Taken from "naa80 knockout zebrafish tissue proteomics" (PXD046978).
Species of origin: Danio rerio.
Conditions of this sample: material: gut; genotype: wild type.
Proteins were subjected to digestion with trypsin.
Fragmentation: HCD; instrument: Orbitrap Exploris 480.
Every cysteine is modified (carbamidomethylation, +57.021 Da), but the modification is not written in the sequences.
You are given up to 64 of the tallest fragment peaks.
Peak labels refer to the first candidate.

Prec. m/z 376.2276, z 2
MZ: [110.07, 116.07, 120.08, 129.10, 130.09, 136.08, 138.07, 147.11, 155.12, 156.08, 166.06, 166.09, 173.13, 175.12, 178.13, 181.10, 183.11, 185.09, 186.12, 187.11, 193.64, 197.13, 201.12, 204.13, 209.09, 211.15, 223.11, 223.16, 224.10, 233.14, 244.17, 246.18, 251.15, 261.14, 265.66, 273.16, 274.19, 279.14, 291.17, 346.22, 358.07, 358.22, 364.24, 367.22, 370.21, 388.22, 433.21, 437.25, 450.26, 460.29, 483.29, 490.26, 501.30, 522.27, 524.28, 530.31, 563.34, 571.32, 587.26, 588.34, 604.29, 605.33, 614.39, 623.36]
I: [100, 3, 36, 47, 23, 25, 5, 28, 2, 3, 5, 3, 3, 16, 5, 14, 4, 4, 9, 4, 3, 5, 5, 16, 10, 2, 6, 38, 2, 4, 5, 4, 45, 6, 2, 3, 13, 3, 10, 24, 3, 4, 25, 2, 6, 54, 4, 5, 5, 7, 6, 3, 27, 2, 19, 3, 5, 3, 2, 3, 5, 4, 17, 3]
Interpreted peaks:
y1 +K	147.11
y2 +P	244.17
y5 +TGV	501.30
y6 +L	614.39
b2 +HL	251.15
y1-H2O	129.10
y1-NH3	130.09
y5-H2O	483.29
b2-H2O	233.14
a2	223.16
parent-H2O++	367.22
imm(H)	110.07
Possible identities:
* HLTGVPK (very likely)
Modified residues: none
Chemical formula: C34H58N10O9
Calculated monoisotopic mass: 750.4388 Da
Matched intensity: 45%
Backbone bonds with an ion: 4 of 6
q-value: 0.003
Source protein: Glucuronokinase with putative uridyl pyrophosphorylase (gkup, F6NZ60)
Position in protein: 28-34
Taxon: Danio rerio
Measured neutral mass: 750.441 Da
Residues the ladder does not order: T3-V5